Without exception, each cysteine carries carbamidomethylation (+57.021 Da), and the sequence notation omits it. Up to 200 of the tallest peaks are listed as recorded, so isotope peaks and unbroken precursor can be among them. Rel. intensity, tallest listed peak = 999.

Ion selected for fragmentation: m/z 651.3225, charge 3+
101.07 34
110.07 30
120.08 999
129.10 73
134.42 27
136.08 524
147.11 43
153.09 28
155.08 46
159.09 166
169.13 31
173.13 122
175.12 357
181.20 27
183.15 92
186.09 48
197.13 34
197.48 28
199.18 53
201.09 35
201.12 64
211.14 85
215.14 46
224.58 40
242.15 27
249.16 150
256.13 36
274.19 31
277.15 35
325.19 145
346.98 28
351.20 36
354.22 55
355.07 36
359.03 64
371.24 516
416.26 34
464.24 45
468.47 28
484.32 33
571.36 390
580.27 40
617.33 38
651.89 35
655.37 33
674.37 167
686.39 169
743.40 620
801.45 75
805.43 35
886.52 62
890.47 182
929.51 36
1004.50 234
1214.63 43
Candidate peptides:
* YLDGMSAPLNFGDSIPVR - 99%
Mods: none
Chemical formula: C87H134N22O27S
Theoretical neutral mass: 1950.9509 Da
Explained intensity: 76%
Bond coverage: 11 of 17
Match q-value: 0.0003
Observed mass: 1950.946 Da
Stretches of unproven order: Y1-L2, D3-A7, P8-L9
Marked peaks: imm(F) 120.08, y7 743.40, imm(Y) 136.08, y3 371.24, y5 571.36, y1 175.12, y9 1004.50, y8 890.47, y6 686.39, a2 249.16, int PLN 325.19, int SI-CO 173.13, int PL-CO 183.15, int PL 211.14, int SI 201.12, y3-NH3 354.22, y11 1214.63, int SAP 256.13, b2 277.15, int PV 197.13, y4 484.32, int PV-CO 169.13, y2 274.19

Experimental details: The sample is from Trypanosoma brucei. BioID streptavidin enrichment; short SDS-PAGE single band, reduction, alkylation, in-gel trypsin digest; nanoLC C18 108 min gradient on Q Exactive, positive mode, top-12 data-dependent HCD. Peptides were produced with trypsin as the protease. Instrument: Q Exactive. The peak lists were processed by MaxQuant, which moves fragments of known charge to their 1+ m/z.